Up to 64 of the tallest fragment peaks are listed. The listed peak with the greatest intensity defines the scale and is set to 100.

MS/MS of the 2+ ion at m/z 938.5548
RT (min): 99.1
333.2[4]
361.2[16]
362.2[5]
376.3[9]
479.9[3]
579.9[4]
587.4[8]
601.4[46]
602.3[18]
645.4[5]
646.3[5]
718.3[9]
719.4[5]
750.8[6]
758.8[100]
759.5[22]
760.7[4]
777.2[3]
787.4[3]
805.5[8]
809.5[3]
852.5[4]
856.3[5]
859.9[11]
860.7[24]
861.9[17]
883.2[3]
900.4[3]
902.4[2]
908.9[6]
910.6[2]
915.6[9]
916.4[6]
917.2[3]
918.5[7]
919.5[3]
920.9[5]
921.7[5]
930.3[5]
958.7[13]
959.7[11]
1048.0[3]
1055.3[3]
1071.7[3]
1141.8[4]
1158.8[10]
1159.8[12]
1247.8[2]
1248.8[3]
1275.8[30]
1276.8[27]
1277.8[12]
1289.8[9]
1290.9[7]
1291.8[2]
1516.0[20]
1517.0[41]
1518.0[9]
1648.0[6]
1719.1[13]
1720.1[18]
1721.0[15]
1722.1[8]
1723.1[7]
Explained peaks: 376.3 (y1 +K[+229.1629]), 601.4 (y3 +PQ), 958.7 (y4 +K[+229.1629]), 1071.7 (y5 +I), 1158.8 (y6 +S), 579.9 (y6(2+)), 1289.8 (y7 +M), 645.4 (y7(2+)), 1516.0 (y9 +PE), 758.8 (y9(2+)), 361.2 (b1 +[+229.1629]-M), 587.4 (b3 +PE), 718.3 (b4 +M), 805.5 (b5 +S), 918.5 (b6 +I), 1275.8 (b7 +K[+229.1629]), 1141.8 (y6-NH3), 787.4 (b5-H2O), 900.4 (b6-H2O), 333.2 (a1), 1247.8 (a7), 362.2 (b1+i), 602.3 (y3+i), 719.4 (b4+i), 919.5 (b6+i), 1276.8 (b7+i), 1290.9 (y7+i)
Plausible peptides:
1. [+229.1629]-MPEMSIK[+229.1629]PQK[+229.1629] [secure, 99%]
PTMs: a TMT 6/10/11-plex tag on the N-terminus, a TMT 6/10/11-plex tag on K7 and a TMT 6/10/11-plex tag on K10; Elemental formula: C75[13C]12H149N16[15N]3O21S2; Calculated monoisotopic mass: 1875.0930 Da; Mass error: +1.1 ppm; Intensity explained: 54%; Bonds covered: 7 of 9; Organism: Homo sapiens; Neutral mass: 1875.095 Da; Residues the ladder does not order: P2-E3, P8-Q9

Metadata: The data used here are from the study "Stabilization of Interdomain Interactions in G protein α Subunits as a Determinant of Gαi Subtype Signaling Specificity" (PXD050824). Organism(s): Homo sapiens. Peptides were produced with trypsin as the protease. Instrument: Orbitrap Fusion, CID. MS2 resolution: low (0.5 m/z tolerance).